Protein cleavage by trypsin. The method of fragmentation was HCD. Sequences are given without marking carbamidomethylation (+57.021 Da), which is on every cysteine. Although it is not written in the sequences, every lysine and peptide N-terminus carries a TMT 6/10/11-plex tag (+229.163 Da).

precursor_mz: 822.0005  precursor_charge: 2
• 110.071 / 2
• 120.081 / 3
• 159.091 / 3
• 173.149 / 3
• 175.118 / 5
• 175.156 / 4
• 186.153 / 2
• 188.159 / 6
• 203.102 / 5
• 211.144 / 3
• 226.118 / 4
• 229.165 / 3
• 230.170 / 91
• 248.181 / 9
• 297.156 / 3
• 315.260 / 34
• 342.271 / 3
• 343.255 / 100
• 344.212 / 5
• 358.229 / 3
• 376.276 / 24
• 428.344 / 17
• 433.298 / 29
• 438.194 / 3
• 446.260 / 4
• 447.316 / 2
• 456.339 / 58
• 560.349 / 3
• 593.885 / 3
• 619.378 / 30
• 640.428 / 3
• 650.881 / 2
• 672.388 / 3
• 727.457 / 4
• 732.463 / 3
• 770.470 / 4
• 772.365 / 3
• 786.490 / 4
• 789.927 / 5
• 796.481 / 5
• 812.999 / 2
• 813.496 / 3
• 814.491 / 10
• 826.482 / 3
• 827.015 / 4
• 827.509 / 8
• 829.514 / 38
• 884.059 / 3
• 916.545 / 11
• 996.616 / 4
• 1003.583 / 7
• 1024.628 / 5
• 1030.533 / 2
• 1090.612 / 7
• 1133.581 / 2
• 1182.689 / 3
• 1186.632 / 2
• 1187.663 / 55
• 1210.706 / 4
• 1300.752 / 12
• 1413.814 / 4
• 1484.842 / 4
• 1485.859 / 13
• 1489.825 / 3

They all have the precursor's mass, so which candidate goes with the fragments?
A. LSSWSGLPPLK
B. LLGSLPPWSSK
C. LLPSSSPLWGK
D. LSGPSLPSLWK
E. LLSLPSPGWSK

Selected: C, LLPSSSPLWGK. Matched ions (b and y): 4 for A, 6 for B, 18 for C, 4 for D and 6 for E.

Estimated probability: 99%
Fragment ions: W immonium at 159.09 | internal-LP at 211.14 | intact tag at 230.17 | a1 at 315.26 | b1 at 343.26 | y1 at 376.28 | a2 at 428.34 | y2 at 433.30 | b2 at 456.34 | y3 at 619.38 | b4 at 640.43 | y10++ at 650.88 | b5 at 727.46 | y4 at 732.46 | a6 at 786.49 | b6-H2O at 796.48 | precursor-H2O++ at 813.00 | precursor-NH3++ at 813.50 | b6 at 814.49 | y5 at 829.51 | y6 at 916.55 | y7 at 1003.58 | b8 at 1024.63 | y8 at 1090.61 | y9 at 1187.66 | b9 at 1210.71 | y10 at 1300.75